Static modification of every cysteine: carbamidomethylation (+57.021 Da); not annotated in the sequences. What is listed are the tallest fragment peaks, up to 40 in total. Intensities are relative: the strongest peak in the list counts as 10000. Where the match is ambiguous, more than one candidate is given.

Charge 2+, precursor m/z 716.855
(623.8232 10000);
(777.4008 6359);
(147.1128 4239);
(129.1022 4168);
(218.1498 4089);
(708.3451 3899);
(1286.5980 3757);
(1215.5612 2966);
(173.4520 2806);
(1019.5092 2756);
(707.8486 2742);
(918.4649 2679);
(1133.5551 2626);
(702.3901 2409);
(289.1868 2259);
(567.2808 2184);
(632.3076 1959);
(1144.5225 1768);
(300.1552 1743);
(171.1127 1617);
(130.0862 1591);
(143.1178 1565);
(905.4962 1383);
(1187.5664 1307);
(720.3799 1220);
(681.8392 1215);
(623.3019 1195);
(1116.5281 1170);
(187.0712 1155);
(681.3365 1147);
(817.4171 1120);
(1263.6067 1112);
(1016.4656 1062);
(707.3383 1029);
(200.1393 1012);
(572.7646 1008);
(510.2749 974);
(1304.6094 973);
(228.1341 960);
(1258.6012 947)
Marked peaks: y1 (147.1128); y2 (218.1498); y3 (289.1868); y6 (702.3901); y7 (817.4171); y8 (918.4649); y9 (1019.5092); y10 (1133.5551); y10^2 (567.2808); y11^2 (623.8232); y12^2 (681.3365); b2 (187.0712); b3 (300.1552); b9 (1016.4656); b10 (1144.5225); b10^2 (572.7646); b11 (1215.5612); b12 (1286.5980); y1-H2O (129.1022); y1-NH3 (130.0862); y2-H2O (200.1393); y10-NH3 (1116.5281); a11 (1187.5664); a12 (1258.6012); p-H2O^2 (707.8486); p-NH3^2 (708.3451); internal LN (228.1341); y12^2 13C (681.8392)
Top hit: ADLNTTDREQAAK (confidence 99%)
Mods: none
Molecular formula: C57H97N19O24
Monoisotopic mass: 1431.6954 Da
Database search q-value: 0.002
Species: Sulfurospirillum multivorans
Measured neutral mass: 1431.695 Da
Termini: one end was not made by the enzyme
Order taken from the database: R8-E9

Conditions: Species in the dataset: Sulfurospirillum multivorans and Sulfurospirillum cavolei NBRC 109482. Digestion of the proteins employed trypsin. MS/MS on Orbitrap Fusion, fragmentation by HCD.